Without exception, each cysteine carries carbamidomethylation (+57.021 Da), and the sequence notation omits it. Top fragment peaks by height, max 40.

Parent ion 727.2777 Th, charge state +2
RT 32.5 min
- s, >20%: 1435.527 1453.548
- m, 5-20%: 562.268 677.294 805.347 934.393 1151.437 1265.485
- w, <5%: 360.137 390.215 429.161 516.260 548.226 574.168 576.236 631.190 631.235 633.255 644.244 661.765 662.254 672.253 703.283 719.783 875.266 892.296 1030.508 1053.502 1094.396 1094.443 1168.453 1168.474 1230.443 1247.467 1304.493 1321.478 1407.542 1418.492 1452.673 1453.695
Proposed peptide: MGNGCEQDGDGWK
Confidence: 99%
Mods: only the fixed ones; Chemical formula: C57H84N18O23S2; Bond coverage: 9 of 12; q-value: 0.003; Source protein: Endolysin (A0A6M4B769); Residues: 111-123; Residues whose order the peaks leave open: G9-D10, G11-K13
Peaks accounted for:
b4	360.137
y3	390.215
y5	562.268
y10++	576.236
b6-H2O	631.190
y11++	633.255
y12++	661.765
y6	677.294
y7	805.347
b8-NH3	875.266
b8	892.296
y8	934.393
y9	1094.443
y10	1151.437
y11-H2O	1247.467
y11	1265.485
y12-H2O	1304.493
parent	1453.548

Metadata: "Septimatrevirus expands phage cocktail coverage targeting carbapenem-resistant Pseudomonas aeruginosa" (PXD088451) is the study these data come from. Protease used: trypsin. Spectra were acquired on timsTOF HT.